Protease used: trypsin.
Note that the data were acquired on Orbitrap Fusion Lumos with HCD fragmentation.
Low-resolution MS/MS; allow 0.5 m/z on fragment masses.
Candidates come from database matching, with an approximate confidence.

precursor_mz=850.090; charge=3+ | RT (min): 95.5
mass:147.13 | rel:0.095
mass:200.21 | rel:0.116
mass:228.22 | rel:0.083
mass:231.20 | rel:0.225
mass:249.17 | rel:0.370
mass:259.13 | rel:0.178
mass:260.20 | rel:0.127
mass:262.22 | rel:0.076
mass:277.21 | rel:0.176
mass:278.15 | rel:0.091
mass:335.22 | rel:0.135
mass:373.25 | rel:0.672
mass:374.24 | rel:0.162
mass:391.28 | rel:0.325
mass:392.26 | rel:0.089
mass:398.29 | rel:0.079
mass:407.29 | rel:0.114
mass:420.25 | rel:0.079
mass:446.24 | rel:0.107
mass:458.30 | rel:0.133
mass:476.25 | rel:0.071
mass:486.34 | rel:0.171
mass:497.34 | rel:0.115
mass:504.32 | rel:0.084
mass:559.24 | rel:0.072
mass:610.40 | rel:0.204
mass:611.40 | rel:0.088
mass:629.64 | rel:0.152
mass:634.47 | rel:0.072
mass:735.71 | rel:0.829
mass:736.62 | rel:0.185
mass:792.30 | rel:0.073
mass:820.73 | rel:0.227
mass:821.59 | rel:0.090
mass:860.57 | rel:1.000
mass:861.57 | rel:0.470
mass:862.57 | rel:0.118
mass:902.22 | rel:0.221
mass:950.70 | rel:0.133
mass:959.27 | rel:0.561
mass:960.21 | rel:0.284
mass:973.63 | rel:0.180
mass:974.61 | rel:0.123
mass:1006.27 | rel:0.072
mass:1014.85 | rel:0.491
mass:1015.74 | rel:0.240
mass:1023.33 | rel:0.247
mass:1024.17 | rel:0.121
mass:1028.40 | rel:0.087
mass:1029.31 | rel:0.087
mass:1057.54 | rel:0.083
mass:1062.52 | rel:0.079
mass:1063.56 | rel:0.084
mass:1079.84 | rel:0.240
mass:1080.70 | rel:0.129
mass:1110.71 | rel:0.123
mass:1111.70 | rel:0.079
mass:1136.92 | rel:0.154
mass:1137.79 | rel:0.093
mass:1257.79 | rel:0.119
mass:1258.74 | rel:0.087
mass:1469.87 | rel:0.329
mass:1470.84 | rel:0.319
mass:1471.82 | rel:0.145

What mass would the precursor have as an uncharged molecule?
First m/z − 1.00728, then × 3: 2547.248 Da.

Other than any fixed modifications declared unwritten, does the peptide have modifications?
Yes, the peptide carries dioxidation on M7.

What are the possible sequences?
EFNLQNM[+31.9898]GLPDFHIPENLFLK, 85%; alternatively something else, 15%

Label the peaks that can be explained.
860.57 y_7+
735.71 y_12++
373.25 b_3-H2O+
959.27 y_16++
1014.85 b_17++
861.57 y_7+ isotope
249.17 a_2+
1469.87 y_12+
391.28 b_3+
1470.84 y_12+ isotope
1023.33 y_17++
1079.84 y_18++
820.73 y_14++
902.22 y_15++
973.63 y_8+
259.13 b_2-H2O+
277.21 b_2+
486.34 b_4-H2O+
1136.92 y_19++
629.64 y_10++
458.30 y_11+++
974.61 y_8+ isotope
1110.71 y_9+
1257.79 y_10+
407.29 y_3+
147.13 y_1+
392.26 b_3+ isotope
1258.74 y_10+ isotope
504.32 b_4+
420.25 y_10+++
1111.70 y_9+ isotope
792.30 y_13++
634.47 y_5+
1006.27 b_17-H2O++
476.25 a_4+

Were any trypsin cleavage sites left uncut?
It has none.

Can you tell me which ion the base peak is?
The peak at m/z 860.57 is assigned to y_7+, which represents the last 7 residues (PENLFLK), charge 1+.

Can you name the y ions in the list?
y1, y3, y5, y7, y8, y9, y10, y11, y12, y13, y14, y15, y16, y17, y18 and y19.